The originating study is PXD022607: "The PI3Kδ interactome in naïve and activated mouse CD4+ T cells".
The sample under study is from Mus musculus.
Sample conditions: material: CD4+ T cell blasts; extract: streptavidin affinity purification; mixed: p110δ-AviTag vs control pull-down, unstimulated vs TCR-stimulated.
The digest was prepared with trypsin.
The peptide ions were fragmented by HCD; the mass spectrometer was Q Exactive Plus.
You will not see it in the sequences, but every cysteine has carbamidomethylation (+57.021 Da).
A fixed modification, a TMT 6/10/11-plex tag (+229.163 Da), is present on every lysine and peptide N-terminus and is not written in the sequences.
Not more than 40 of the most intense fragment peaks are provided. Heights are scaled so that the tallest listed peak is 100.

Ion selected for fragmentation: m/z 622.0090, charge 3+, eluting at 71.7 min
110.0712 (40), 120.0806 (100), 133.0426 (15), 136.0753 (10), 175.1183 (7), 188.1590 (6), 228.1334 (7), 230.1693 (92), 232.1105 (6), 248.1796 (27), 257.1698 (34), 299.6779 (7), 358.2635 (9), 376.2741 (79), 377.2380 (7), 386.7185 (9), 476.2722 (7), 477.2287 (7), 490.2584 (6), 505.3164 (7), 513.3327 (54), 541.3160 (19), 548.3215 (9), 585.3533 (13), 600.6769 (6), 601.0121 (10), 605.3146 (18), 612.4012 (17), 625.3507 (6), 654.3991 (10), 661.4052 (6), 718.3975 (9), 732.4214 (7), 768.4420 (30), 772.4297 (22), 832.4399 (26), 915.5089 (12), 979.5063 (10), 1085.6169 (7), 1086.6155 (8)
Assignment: M[Oxidation]VEINFLCVHK
Chance of being right: 99%
Modified residues: oxidation on M1
Elemental formula: C78[13C]8H140N18[15N]2O21S2
Mass error: -5.4 ppm
Share of listed intensity explained: 82%
Backbone bonds with an ion: 9 of 10
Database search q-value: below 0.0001
Residues whose order the peaks leave open: M1-V2
Peak assignments: Imm-F at 120.0806, intact tag at 230.1693, y1 at 376.2741, y2 at 513.3327, Imm-H at 110.0712, y2++ at 257.1698, b5-CH4SO at 768.4420, b5 at 832.4399, y4 at 772.4297, b3-CH4SO at 541.3160, b3 at 605.3146, y3 at 612.4012, Imm-C(cam) at 133.0426, b6-CH4SO at 915.5089, b4-CH4SO at 654.3991, p-CH4SO+++ isotope at 601.0121, b6 at 979.5063, b4 at 718.3975, y1-H2O at 358.2635, y4++ at 386.7185, b2 at 476.2722, int. IN at 228.1334, p-CH4SO+++ at 600.6769